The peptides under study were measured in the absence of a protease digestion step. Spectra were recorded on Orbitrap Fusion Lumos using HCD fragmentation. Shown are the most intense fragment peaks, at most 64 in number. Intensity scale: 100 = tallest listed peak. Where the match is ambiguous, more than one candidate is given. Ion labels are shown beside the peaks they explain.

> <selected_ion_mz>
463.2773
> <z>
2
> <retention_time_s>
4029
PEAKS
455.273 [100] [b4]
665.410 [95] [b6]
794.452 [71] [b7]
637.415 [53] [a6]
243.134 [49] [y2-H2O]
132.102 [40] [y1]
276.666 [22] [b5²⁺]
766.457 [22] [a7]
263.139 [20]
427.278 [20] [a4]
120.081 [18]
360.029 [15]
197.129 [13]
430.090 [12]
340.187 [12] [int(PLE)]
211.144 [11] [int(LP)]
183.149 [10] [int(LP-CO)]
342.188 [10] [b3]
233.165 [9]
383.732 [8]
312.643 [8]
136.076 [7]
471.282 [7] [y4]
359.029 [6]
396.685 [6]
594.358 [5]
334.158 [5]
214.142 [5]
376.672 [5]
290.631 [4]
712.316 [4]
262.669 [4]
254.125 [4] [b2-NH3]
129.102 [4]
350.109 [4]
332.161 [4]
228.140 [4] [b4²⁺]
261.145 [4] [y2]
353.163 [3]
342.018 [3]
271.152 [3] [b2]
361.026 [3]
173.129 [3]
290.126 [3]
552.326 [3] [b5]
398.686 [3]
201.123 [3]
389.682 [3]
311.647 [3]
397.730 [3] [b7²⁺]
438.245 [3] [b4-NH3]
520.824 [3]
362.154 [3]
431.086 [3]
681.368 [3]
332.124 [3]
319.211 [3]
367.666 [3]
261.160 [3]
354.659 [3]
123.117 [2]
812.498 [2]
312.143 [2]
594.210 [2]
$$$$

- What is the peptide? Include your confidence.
    NRALPLEL (secure)

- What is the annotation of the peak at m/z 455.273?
  What appears at m/z 455.273 is b4, namely the first 4 residues (NRAL), charge 1+.

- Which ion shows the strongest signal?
  For m/z 455.273, the assignment is b4: the first 4 residues (NRAL), charge 1+.

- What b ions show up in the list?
  b2, b3, b4, b5, b6 and b7.

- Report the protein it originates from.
  Protein PRR14L (PRR14L, Q5THK1), residues 60 to 67.